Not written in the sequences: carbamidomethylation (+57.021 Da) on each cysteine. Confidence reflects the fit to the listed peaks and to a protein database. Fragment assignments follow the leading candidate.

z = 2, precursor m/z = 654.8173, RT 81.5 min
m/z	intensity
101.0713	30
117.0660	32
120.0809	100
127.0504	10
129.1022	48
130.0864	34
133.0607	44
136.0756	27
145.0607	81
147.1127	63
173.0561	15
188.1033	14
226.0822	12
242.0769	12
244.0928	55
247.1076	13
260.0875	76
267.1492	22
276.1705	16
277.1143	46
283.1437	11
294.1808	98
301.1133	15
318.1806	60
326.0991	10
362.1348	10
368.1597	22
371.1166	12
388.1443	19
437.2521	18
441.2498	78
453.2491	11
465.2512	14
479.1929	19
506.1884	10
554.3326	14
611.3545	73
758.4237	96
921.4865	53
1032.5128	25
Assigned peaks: 147.1127 = y1; 294.1808 = y2; 441.2498 = y3; 554.3326 = y4; 611.3545 = y5; 758.4237 = y6; 921.4865 = y7; 145.0607 = b2; 260.0875 = b3; 388.1443 = b4; 129.1022 = y1-18; 130.0864 = y1-17; 276.1705 = y2-18; 1032.5128 = y8-17; 127.0504 = b2-18; 242.0769 = b3-18; 371.1166 = b4-17; 117.0660 = a2; 173.0561 = int GD; 244.0928 = int DQ; 301.1133 = int GDQ; 318.1806 = int FGL; 368.1597 = int YFG; 465.2512 = int FGLF; 101.0713 = imm. Q; 120.0809 = imm. F; 136.0756 = imm. Y
Proposed peptides:
1. SGDQYFGLFFK, probability 99%
Explained intensity: 83% | Protein: Sema domain-containing protein (DPMN_105722, A0A9D4K3P0) | Location: 177-187 | Taxon: Dreissena polymorpha | Precursor neutral mass: 1307.620 Da

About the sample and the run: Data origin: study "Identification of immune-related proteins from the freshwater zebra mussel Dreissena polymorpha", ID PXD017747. The origin of the sample is Dreissena polymorpha. Proteins were proteolysed with trypsin. Note that the instrument was Q Exactive HF.